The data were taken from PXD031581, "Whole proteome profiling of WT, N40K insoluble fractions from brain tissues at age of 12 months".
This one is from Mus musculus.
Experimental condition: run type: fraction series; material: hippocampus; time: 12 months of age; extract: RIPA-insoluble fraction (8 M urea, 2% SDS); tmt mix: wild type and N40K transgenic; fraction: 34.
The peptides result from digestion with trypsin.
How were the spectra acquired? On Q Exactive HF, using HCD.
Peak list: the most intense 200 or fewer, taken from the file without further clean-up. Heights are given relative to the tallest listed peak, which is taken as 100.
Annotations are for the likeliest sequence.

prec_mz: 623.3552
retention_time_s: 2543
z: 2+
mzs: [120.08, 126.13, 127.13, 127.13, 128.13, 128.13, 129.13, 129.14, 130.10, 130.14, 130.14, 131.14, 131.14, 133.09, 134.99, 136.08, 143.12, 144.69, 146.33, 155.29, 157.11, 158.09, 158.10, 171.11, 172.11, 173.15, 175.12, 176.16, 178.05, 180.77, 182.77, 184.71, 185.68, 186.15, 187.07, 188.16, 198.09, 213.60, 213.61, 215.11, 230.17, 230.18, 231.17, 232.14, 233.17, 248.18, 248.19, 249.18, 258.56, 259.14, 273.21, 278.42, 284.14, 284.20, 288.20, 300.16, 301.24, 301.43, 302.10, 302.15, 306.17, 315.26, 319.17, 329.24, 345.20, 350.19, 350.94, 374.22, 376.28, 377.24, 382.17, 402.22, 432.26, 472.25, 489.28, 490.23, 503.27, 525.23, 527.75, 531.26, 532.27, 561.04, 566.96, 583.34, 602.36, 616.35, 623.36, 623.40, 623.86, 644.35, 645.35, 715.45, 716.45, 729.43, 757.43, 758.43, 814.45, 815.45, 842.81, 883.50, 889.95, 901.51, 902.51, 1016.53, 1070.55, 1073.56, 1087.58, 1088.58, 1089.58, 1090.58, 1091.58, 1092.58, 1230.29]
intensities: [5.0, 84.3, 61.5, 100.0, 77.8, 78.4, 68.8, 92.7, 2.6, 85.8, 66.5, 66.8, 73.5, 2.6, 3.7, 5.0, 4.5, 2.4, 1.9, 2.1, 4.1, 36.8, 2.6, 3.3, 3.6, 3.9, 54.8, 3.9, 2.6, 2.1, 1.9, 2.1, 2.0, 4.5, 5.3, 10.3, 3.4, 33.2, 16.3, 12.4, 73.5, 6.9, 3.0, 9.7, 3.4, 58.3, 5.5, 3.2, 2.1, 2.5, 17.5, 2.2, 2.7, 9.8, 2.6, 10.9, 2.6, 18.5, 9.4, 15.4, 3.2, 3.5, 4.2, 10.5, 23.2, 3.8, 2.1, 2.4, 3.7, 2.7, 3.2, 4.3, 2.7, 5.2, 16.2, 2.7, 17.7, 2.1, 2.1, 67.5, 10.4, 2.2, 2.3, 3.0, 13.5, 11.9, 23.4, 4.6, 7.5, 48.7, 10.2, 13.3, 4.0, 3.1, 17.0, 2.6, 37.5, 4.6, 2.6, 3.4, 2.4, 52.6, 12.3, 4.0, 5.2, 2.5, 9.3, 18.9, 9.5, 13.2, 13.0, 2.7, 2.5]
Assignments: 175.12 y1 +R | 232.14 y2 +G | 319.17 y3 +S | 432.26 y4 +L | 489.28 y5 +G | 602.36 y6 +I | 715.45 y7 +I | 901.51 y9 +GE | 345.20 b1 +[+229.1629]-D | 402.22 b2 +G | 531.26 b3 +E | 644.35 b4 +I | 757.43 b5 +I | 814.45 b6 +G | 157.11 y1-H2O | 158.09 y1-NH3 | 215.11 y2-NH3 | 302.15 y3-NH3 | 472.25 y5-NH3 | 883.50 y9-H2O | 374.22 a2 | 503.27 a3 | 616.35 a4 | 729.43 a5 | 623.36 precursor++ | 143.12 int IG-CO | 171.11 int IG | 187.07 int GE | 284.20 int IIG | 300.16 int GEI | 230.17 intact tag | 126.13 reporter ion | 127.13 reporter ion | 127.13 reporter ion | 128.13 reporter ion | 128.13 reporter ion | 129.13 reporter ion | 129.14 reporter ion | 130.14 reporter ion | 130.14 reporter ion | 131.14 reporter ion | 131.14 reporter ion | 231.17 intact tag iso1 | 532.27 b3 iso1 | 623.86 precursor++ iso1 | 645.35 b4 iso1 | 716.45 y7 iso1 | 758.43 b5 iso1 | 815.45 b6 iso1 | 902.51 y9 iso1
Sequence: [+229.1629]-DGEIIGLSGR
Chance of being right: 99%
Runners-up: none in contention
Modifications: a TMT 6/10/11-plex tag on the N-terminus | Calculated monoisotopic mass: 1244.6928 Da | Precursor mass error: +2.5 ppm | Intensity explained: 79% | Bonds covered: 9 of 9 | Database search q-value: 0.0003 | Residues the ladder does not order: none